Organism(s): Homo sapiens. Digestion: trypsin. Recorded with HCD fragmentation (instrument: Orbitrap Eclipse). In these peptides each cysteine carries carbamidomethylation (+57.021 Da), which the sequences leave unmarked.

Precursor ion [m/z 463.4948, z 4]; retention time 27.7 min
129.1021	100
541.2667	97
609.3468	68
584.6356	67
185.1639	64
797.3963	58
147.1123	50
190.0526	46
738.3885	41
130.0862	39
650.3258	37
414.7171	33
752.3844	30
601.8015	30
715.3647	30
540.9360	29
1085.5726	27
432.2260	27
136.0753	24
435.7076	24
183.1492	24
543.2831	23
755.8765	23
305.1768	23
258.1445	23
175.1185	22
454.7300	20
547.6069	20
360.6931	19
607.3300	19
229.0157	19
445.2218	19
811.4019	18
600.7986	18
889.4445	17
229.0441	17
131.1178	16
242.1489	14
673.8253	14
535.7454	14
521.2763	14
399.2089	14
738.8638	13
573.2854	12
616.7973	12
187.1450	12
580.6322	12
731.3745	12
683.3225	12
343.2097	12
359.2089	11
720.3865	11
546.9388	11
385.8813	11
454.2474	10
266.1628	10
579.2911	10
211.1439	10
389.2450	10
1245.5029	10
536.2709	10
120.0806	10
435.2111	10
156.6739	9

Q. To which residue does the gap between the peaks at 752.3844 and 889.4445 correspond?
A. Observed 137.0601, residue mass 137.0589, matched to histidine (H).

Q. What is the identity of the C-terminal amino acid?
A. Lysine [K].

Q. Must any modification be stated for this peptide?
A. Negative.

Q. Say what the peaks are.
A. 129.10: y1-H2O+, 584.64: y14+++, 185.16: a2+, 147.11: y1+, 130.09: y1-NH3+, 650.33: b11++, 752.38: y6+, 1085.57: y9+, 432.23: b7++, 136.08: Imm-Y, 543.28: y9++, 755.88: y12++, 258.14: y2-H2O+, 607.33: y10++, 445.22: y7++, 811.40: y13-NH3++, 889.44: y7+, 546.94: y13+++, 389.25: y3+

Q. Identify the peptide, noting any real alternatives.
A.
* VLQCHKPVHAEYLEK	0.99

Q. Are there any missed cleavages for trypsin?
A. None were missed.

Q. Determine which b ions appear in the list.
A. b7 and b11.

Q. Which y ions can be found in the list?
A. y1, y3, y6, y7, y9, y10, y12, y13 and y14.